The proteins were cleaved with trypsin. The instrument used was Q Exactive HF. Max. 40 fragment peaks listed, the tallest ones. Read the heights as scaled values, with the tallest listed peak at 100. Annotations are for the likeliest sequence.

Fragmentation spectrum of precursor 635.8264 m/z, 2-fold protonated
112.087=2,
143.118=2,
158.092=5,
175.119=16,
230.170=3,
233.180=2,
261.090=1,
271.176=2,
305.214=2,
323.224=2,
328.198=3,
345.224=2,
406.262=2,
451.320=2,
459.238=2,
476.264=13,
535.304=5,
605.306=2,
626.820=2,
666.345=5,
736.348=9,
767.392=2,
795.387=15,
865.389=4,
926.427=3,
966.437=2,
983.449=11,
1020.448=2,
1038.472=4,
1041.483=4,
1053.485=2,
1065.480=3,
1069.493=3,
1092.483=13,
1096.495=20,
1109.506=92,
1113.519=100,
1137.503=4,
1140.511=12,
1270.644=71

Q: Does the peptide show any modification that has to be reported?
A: Yes, report a TMTpro tag on the N-terminus.

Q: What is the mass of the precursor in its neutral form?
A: Mass (neutral) 1269.638 Da, computed as (m/z − 1.00728) × 2.

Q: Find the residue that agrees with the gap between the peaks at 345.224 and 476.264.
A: That is a gap of 131.040, so it matches methionine (M) (residue mass 131.040).

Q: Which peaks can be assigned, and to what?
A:
- y1+ +R, 175.119
- y3+ +GL, 345.224
- y4+ +M, 476.264
- y5+ +E, 605.306
- y6+ +M, 736.348
- y7+ +E, 865.389
- b1+ +(+304.21)-T, 406.262
- b2+ +E, 535.304
- b3+ +M, 666.345
- b4+ +E, 795.387
- b5+ +M, 926.427
- b6+ +G, 983.449
- y1-NH3+, 158.092
- y2-NH3+, 271.176
- y3-NH3+, 328.198
- y4-NH3+, 459.238
- a4+, 767.392
- prec-H2O++, 626.820
- prec+, 1270.644
- immonium R-NH3, 112.087
- tag ion, 305.214

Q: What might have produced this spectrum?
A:
#1 (+304.21)-TEMEMGLR: 99%

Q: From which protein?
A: Hexokinase-1 (Hk1, P05708), residues 493 to 500.

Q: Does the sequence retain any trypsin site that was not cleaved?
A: Zero missed sites.

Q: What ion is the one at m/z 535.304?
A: m/z 535.304 is identified as b2+, representing the first 2 residues (TE), charge 1+.